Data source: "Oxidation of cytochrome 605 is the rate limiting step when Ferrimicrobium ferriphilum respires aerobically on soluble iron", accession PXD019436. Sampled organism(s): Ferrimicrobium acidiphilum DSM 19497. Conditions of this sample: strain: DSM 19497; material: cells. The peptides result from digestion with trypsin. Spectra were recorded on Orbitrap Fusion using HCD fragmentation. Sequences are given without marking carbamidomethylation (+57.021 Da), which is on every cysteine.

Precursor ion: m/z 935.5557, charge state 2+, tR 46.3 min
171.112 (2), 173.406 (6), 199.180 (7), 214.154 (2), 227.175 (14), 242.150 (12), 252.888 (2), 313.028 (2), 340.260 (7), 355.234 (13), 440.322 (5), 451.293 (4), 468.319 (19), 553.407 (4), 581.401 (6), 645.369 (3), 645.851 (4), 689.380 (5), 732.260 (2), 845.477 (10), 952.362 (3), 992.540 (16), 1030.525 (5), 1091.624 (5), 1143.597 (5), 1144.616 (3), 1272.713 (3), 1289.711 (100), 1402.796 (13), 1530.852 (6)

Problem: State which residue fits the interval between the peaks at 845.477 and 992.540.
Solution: Measured gap 147.063 versus residue mass 147.068: a match to phenylalanine (F).

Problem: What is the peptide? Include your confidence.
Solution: {"LLIQLPTVFGVTAEQIK": "99%"}

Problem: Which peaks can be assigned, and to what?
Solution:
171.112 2 none
173.406 6 none
199.180 7 a2
214.154 2 internal IQ-CO
227.175 14 b2
242.150 12 internal IQ
252.888 2 none
313.028 2 none
340.260 7 b3
355.234 13 internal LIQ
440.322 5 a4
451.293 4 b4-NH3
468.319 19 b4
553.407 4 a5
581.401 6 b5
645.369 3 none
645.851 4 none
689.380 5 y6
732.260 2 none
845.477 10 y8
952.362 3 none
992.540 16 y9
1030.525 5 none
1091.624 5 none
1143.597 5 none
1144.616 3 none
1272.713 3 none
1289.711 100 y12
1402.796 13 y13
1530.852 6 y14

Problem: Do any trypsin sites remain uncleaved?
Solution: No site was missed.

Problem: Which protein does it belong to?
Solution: Chaperone protein ClpB (clpB, A0A0D8FVV8), residues 109 to 125.

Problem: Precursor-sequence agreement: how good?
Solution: The m/z calculates to 935.5560, so the error is -0.4 ppm.

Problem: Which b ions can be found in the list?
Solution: b2, b3, b4 and b5.